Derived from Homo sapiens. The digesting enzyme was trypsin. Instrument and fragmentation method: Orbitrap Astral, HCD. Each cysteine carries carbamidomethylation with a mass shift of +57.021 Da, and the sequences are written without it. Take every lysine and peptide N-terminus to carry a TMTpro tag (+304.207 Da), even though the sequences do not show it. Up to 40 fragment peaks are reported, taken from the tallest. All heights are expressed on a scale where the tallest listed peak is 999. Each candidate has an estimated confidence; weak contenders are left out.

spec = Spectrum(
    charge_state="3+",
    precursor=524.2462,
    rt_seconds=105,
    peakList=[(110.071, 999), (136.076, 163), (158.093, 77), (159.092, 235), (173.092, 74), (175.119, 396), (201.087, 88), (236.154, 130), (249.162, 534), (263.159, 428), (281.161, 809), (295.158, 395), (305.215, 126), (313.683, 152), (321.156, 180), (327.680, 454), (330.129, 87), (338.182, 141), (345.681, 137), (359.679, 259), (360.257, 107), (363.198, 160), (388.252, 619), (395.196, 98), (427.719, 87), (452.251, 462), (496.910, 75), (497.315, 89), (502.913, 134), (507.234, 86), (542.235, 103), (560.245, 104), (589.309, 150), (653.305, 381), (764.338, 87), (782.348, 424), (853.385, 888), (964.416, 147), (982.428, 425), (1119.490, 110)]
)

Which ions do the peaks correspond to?
175.119 -> y1 +R, 338.182 -> y2 +Y, 653.305 -> y4 +EW, 782.348 -> y5 +E, 853.385 -> y6 +A, 982.428 -> y7 +E, 1119.490 -> y8 +H, 560.245 -> y8 2+, 452.251 -> b1 +M(ox), 589.309 -> b2 +H, 295.158 -> b2 2+, 359.679 -> b3 2+ +E, 395.196 -> b4 2+ +A, 158.093 -> y1-NH3, 321.156 -> y2-NH3, 507.234 -> y3-NH3, 764.338 -> y5-H2O, 964.416 -> y7-H2O, 502.913 -> precursor-CH4SO 3+, 173.092 -> int(EA-CO), 201.087 -> int(EA), 330.129 -> int(EAE), 110.071 -> imm(H), 136.076 -> imm(Y), 159.092 -> imm(W), 305.215 -> intact tag

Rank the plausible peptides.
M(ox)HEAEEWYR [0.99]

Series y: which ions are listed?
y1, y2, y4, y5, y6, y7 and y8.

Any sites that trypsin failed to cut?
None.